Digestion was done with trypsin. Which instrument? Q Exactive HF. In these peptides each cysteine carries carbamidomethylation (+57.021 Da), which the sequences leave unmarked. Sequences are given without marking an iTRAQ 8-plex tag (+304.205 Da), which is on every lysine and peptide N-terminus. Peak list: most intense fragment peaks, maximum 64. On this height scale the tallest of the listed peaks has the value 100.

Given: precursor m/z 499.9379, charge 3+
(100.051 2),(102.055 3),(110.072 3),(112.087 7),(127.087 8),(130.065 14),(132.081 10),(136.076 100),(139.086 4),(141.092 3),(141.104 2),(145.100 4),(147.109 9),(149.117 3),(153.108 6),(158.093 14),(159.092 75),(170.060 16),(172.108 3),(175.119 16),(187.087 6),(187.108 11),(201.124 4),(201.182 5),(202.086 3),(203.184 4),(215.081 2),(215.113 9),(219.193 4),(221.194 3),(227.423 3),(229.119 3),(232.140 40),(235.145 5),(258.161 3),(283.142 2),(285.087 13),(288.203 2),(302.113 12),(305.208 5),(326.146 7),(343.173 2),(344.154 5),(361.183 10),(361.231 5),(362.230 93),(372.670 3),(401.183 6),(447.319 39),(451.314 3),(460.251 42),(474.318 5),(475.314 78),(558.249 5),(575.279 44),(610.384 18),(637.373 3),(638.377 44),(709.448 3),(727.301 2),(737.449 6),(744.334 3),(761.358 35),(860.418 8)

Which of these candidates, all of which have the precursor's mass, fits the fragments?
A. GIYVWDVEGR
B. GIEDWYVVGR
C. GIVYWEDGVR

Candidate A. Counting the matched b and y ions gives 11 for A, 4 for B and 6 for C.

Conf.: confident
Assignments: {"175.119": "y1", "232.140": "y2", "361.183": "y3", "460.251": "y4", "575.279": "y5", "761.358": "y6", "860.418": "y7", "362.230": "b1", "475.314": "b2", "638.377": "b3", "737.449": "b4", "158.093": "y1-17", "215.113": "y2-17", "343.173": "y3-18", "344.154": "y3-17", "558.249": "y5-17", "744.334": "y6-17", "372.670": "y6-17^2", "447.319": "a2", "610.384": "a3", "201.124": "VE-28 internal", "229.119": "VE internal", "302.113": "WD internal", "401.183": "VWD internal", "102.055": "Imm-E", "112.087": "Imm-R-17", "136.076": "Imm-Y", "159.092": "Imm-W"}